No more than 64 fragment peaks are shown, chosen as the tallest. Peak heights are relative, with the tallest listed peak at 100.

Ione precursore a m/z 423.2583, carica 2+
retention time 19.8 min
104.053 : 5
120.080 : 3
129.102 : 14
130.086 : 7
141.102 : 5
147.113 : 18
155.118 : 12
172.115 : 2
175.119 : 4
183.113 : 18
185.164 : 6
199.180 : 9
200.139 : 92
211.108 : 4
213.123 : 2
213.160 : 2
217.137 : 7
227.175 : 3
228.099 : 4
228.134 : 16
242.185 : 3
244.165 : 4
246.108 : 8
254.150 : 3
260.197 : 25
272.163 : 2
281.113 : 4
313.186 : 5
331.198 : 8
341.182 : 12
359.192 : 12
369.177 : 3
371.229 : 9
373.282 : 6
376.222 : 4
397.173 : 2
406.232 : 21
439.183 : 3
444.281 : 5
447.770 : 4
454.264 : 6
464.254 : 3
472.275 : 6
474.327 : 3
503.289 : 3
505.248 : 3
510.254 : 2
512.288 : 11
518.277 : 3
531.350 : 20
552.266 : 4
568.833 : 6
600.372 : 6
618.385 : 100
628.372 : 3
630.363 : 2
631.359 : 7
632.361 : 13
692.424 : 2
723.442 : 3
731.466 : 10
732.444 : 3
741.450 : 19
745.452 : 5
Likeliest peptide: NLSGTILK (confidence 0.99)
Modified residues: none
Molecular formula: C37H68N10O12
Calculated monoisotopic mass: 844.5018 Da
Intensity explained: 59%
Measured neutral mass: 844.502 Da
Order not shown by the fragments: none
Fragment ions:
129.10: y1-H2O
130.09: y1-NH3
147.11: y1
199.18: internal IL-CO
200.14: a2
211.11: b2-NH3
227.18: internal IL
228.10: internal SGT-H2O
228.13: b2
242.19: y2-H2O
246.11: internal SGT
254.15: internal GTI-H2O
260.20: y2
272.16: internal GTI
359.19: internal LSGT
373.28: y3
474.33: y4
531.35: y5
600.37: y6-H2O
618.39: y6
731.47: y7

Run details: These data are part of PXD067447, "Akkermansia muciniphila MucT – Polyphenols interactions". The origin of the sample is Akkermansia muciniphila ATCC BAA-835. Recorded for this sample: strain: MucT (ATCC BAA-835); material: cells; medium: basal medium; treatment: vehicle control; time: 21 h. Proteolysis was carried out with trypsin. Fragment spectra were generated by HCD and measured on Orbitrap Exploris 480.